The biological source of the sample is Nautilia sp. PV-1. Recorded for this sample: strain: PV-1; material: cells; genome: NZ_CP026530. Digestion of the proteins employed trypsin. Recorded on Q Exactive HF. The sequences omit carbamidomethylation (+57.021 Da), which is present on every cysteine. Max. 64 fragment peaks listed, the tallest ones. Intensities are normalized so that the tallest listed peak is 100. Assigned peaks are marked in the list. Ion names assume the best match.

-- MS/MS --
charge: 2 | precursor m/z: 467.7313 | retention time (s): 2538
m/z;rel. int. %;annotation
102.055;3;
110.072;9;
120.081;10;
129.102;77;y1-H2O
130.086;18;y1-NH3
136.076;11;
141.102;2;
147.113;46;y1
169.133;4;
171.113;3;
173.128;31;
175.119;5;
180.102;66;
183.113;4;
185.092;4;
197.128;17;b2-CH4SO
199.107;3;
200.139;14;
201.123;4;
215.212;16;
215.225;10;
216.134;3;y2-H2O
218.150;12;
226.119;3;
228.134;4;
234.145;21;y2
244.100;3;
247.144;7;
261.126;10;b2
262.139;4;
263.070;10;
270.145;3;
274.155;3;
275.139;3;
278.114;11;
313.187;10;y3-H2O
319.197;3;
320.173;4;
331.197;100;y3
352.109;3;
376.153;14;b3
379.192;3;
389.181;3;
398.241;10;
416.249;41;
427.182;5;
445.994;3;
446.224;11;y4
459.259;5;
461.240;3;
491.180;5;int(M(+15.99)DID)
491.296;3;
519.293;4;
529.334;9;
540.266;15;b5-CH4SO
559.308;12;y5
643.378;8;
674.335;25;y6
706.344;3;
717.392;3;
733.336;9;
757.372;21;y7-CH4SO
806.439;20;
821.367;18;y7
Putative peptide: IM(+15.99)DIDPSK (prob. 0.99)
Chemical formula: C39H67N9O15S; Calculated monoisotopic mass: 933.4477 Da; Mass error: +0.3 ppm; Share of listed intensity explained: 51%; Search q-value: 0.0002; Order taken from the database: none
Further peaks fit a co-eluting peptide: KYNIPTAK (2+), giving 218.150 = y2, 319.197 = y3, 416.249 = y4, 519.293 = b4, 529.334 = y5, 643.378 = y6, 717.392 = b6, 806.439 = y7